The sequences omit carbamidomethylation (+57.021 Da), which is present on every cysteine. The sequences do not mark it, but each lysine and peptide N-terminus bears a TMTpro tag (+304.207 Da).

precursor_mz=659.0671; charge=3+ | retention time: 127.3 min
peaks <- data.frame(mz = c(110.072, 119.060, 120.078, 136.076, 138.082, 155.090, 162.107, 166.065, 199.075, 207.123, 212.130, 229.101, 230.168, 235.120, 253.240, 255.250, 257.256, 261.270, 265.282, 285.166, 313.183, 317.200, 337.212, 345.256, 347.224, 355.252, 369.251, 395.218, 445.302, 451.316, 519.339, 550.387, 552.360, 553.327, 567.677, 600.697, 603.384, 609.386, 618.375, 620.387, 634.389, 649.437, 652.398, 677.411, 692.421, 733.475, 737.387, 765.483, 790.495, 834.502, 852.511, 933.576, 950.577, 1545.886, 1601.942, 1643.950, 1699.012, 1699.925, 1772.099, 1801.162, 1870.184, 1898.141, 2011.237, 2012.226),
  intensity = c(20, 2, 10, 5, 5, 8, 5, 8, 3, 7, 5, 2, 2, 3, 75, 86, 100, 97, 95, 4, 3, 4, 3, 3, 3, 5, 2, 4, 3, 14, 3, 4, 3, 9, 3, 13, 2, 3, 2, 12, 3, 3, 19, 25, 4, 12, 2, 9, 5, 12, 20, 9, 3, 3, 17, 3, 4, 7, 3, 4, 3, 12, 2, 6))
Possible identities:
1) FTVISVPHLPEK (very high)
Modified residues: only the fixed ones; Error: -0.2 ppm; Explained intensity: 19%; Backbone bonds with an ion: 7 of 11; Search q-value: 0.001; Precursor neutral mass: 1974.179 Da
Fragment annotation: 451.316 = y1, 677.411 = y3, 790.495 = y4, 553.327 = b2, 652.398 = b3, 765.483 = b4, 852.511 = b5, 634.389 = b3-H2O, 834.502 = b5-H2O, 933.576 = b6-H2O, 110.072 = H immonium, 120.078 = F immonium

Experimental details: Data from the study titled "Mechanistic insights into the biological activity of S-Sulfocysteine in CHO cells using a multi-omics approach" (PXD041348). Organism(s): Cricetulus griseus. Sample details: run type: fraction series; strain: CHO-K1 GS; material: cells; extract: tryptic peptides, high pH reversed-phase fraction; fraction: fraction 4. Digestion enzyme: trypsin. Instrument of acquisition: timsTOF Pro.